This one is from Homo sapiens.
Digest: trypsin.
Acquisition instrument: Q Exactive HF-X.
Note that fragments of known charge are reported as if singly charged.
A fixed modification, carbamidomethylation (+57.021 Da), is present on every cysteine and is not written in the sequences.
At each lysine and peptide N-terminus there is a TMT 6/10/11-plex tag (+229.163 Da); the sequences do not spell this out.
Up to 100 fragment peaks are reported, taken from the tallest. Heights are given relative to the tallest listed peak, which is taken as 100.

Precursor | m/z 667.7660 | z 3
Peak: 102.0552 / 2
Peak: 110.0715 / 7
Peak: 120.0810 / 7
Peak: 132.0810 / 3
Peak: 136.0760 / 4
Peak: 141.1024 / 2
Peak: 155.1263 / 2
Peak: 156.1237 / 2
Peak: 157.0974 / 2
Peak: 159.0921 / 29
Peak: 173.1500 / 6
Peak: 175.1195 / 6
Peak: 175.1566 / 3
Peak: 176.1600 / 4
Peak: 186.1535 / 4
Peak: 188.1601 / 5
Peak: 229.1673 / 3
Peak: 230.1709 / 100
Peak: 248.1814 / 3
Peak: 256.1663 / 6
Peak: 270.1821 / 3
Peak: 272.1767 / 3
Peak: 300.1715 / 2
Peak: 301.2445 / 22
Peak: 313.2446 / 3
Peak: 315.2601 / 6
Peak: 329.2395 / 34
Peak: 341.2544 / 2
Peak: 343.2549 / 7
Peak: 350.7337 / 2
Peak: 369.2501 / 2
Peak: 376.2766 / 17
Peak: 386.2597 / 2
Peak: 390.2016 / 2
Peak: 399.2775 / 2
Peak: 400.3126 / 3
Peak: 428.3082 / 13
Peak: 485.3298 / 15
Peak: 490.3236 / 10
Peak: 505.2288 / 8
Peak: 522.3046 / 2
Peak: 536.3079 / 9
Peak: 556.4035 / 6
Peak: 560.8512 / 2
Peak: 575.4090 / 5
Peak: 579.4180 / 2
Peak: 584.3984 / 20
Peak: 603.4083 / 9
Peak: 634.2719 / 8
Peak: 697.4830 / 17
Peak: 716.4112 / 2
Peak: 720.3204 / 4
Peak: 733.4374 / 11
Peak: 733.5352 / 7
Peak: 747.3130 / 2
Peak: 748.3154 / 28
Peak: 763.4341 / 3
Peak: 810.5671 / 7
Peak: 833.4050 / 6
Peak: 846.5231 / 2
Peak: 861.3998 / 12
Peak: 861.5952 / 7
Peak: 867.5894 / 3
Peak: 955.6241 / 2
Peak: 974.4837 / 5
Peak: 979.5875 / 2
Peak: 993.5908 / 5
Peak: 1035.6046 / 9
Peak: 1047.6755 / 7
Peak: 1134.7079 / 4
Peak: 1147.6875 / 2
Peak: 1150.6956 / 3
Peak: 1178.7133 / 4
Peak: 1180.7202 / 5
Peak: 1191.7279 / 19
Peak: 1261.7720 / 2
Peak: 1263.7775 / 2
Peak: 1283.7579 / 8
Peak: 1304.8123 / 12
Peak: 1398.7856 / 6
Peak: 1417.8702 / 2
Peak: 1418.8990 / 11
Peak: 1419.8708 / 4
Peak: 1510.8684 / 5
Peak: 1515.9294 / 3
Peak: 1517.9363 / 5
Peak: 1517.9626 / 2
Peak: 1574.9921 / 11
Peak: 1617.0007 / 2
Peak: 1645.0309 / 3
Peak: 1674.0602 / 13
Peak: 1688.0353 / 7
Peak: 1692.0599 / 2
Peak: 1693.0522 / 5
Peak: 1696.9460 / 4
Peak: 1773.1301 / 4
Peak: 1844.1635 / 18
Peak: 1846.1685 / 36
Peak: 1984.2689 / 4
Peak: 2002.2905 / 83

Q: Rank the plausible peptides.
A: VVGVLLGSWQKK (99%)

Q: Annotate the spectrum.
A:
imm W: 159.09
tag ion: 230.17
internal VGV: 256.17
internal GVL: 270.18
a1: 301.24
b1: 329.24
internal VGVL: 369.25
y1: 376.28
a2: 400.31
b2: 428.31
b3: 485.33
a4: 556.40
b4: 584.40
b5: 697.48
y2: 733.54
b6: 810.57
y3: 861.60
b7: 867.59
y4: 1047.68
y5: 1134.71
y6: 1191.73
y7: 1304.81

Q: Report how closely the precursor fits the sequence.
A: The mass error is +0.3 ppm, as the calculated m/z is 667.7658.